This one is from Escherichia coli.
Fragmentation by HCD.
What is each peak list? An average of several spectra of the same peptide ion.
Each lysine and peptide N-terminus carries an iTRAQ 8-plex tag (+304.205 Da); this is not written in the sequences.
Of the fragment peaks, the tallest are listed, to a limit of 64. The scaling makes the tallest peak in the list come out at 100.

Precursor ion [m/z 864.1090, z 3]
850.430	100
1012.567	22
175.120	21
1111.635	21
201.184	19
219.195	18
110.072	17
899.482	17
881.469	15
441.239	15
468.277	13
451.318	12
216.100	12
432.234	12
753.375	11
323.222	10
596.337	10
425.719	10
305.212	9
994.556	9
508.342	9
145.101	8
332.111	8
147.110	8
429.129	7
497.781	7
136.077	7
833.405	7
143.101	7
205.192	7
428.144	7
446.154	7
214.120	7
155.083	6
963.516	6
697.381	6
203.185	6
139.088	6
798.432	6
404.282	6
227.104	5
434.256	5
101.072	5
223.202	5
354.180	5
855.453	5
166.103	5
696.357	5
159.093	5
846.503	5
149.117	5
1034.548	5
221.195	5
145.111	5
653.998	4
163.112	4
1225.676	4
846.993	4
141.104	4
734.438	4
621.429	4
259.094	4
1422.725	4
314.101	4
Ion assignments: 175.120 is y1, 696.357 is y6, 753.375 is y7, 850.430 is y8, 425.719 is y8 2+, 963.516 is y9, 1034.548 is y10, 468.277 is b1, 596.337 is b2, 697.381 is b3, 798.432 is b4, 899.482 is b5, 1012.567 is b6, 1111.635 is b7, 1225.676 is b8, 833.405 is y8-NH3, 881.469 is b5-H2O, 994.556 is b6-H2O, 155.083 is internal PG, 214.120 is internal VN, 216.100 is internal NT, 314.101 is internal TDD-H2O, 332.111 is internal TDD, 446.154 is internal NTDD, 101.072 is imm. Q, 136.077 is imm. Y, 305.212 is tag ion
Best candidate: YQTTTIVNTDDAIPGSGMFVR (prob. 99%)
PTMs: only the fixed ones
Molecular formula: C106[13C]7H180N29[15N]O37S
Calculated mass: 2589.3052 Da
Bond coverage: 14 of 20
Protein's organism: Escherichia coli
Residues whose order the peaks leave open: T9-D11, S16-V20